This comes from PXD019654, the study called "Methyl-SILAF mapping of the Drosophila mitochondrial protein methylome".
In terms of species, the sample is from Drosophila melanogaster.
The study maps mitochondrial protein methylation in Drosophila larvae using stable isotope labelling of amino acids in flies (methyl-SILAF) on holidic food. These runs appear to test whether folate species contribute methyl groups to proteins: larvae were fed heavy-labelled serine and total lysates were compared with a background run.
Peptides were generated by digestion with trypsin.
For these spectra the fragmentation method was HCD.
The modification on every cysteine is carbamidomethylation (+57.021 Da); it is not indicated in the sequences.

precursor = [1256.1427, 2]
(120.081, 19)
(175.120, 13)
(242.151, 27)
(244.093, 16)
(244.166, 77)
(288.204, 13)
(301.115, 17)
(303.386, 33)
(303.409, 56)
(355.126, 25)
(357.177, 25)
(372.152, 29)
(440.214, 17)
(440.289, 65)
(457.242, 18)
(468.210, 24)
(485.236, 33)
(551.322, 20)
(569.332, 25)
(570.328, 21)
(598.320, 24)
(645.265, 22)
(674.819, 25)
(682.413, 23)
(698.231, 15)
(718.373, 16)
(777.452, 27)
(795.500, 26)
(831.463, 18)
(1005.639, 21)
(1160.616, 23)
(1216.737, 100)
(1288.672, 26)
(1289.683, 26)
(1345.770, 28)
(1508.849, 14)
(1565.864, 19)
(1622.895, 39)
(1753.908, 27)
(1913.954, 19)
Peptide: IQGDAICMGGYEPNPILLEPVPK
Certainty: 99%
Not ruled out: none
Calculated monoisotopic mass: 2510.2549 Da | Precursor error: +6.3 ppm | Matched intensity: 66% | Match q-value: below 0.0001 | Observed mass: 2510.271 Da | Stretches of unproven order: I1-Q2, G3-A5, P13-N14, P15-I16, P20-V21, P22-K23
Assignments: 1216.74 y11 | 244.17 y2 | 440.29 y4 | 1622.90 y15 | 485.24 b5 | 372.15 internal QGDA | 1345.77 y12 | 242.15 b2 | 1753.91 y16 | 795.50 y7 | 569.33 y5 | 357.18 internal GDAI | 598.32 b6 | 468.21 b5-NH3 | 682.41 y6 | 1005.64 y9 | 570.33 a6 | 551.32 y5-H2O | 1913.95 y17 | 1565.86 y14 | 457.24 a5 | 301.12 internal QGD | 244.09 internal GDA | 1508.85 y13